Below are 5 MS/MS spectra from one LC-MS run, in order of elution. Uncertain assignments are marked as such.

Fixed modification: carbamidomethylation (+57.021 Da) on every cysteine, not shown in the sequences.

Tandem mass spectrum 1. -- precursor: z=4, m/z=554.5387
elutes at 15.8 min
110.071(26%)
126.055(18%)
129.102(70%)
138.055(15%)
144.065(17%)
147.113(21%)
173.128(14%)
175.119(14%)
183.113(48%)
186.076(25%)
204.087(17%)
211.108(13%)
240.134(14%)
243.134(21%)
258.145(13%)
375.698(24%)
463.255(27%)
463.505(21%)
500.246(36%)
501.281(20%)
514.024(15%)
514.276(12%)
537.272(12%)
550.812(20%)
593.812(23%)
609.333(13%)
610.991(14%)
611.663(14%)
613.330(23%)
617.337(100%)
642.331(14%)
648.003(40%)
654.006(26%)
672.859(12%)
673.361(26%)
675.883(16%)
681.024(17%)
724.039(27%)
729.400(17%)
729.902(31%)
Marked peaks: none made
Proposed peptide: no reliable match

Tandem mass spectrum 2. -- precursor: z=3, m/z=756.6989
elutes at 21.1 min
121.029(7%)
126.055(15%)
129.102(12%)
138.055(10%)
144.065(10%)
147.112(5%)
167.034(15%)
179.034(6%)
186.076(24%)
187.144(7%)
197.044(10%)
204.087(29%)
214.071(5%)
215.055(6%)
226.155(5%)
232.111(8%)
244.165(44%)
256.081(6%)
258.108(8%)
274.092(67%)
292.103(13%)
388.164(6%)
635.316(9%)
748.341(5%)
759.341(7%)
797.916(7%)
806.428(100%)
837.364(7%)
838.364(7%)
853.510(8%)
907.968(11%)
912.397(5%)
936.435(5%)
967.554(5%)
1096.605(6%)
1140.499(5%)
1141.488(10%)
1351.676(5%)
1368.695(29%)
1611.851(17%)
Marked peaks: 147.112 -> y1 +K | 244.165 -> y2 +P | 853.510 -> y8 | 967.554 -> y9 +N | 1096.605 -> y10 +E | 388.164 -> b3 +CVQ | 759.341 -> b6 +KEN | 635.316 -> b11^2+ | 1368.695 -> b12 +V | 129.102 -> y1-H2O | 226.155 -> y2-H2O | 1351.676 -> b12-NH3 | 232.111 -> a2 | 138.055 -> oxonium HexNAc fragment | 144.065 -> oxonium HexNAc fragment | 186.076 -> oxonium HexNAc-H2O | 204.087 -> oxonium HexNAc | 274.092 -> oxonium NeuAc-H2O | 292.103 -> oxonium NeuAc | 806.428 -> Y0^2+ | 907.968 -> Y1^2+ | 1611.851 -> Y0
Proposed peptide: CVQKENPLT[+656.2276]QAVPK
Reliability: 0.90
Chemical formula: C94H158N22O40S | Precursor error: +1.0 ppm

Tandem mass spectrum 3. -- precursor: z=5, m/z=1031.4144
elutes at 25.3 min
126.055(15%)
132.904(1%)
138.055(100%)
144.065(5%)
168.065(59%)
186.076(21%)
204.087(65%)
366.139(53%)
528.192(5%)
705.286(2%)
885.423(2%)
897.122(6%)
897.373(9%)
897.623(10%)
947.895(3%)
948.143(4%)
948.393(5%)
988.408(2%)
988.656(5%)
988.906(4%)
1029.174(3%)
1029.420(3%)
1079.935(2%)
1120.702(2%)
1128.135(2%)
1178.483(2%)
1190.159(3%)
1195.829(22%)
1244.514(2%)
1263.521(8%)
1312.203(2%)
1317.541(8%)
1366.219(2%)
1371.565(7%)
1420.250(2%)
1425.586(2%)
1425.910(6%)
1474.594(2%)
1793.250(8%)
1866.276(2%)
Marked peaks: none made
Proposed peptide: not identified

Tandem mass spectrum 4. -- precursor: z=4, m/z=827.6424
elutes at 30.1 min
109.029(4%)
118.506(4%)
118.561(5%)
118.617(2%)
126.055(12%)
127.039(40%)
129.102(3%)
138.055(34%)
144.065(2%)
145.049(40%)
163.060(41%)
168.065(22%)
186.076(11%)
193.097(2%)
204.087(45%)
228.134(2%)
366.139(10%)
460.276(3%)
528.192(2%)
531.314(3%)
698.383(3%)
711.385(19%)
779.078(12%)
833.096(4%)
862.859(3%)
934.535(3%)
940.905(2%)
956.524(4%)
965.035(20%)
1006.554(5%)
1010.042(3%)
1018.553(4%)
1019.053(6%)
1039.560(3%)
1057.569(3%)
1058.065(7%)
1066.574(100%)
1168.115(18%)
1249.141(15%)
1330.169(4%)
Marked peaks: none made
Proposed peptide: no peptide assigned

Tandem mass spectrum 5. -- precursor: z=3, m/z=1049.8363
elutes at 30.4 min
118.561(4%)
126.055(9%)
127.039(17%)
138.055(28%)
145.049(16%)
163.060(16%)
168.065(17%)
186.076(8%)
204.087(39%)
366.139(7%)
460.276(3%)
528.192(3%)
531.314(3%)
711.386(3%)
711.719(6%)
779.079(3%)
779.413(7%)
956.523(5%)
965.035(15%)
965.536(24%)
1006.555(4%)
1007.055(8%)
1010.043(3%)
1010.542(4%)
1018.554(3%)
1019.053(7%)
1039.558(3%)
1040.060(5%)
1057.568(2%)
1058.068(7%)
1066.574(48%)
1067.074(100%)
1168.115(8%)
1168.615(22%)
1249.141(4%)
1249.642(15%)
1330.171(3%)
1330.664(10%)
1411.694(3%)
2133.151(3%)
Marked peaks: none made
Proposed peptide: unassigned

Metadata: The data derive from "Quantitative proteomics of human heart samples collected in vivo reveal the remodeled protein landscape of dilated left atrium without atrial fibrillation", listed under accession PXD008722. The sample under study is from Homo sapiens. Sample details: material: right atrium biopsy; clinical group: mitral valve regurgitation; fraction: 7. The peptides result from digestion with trypsin. Instrument: Q Exactive; fragmentation: HCD.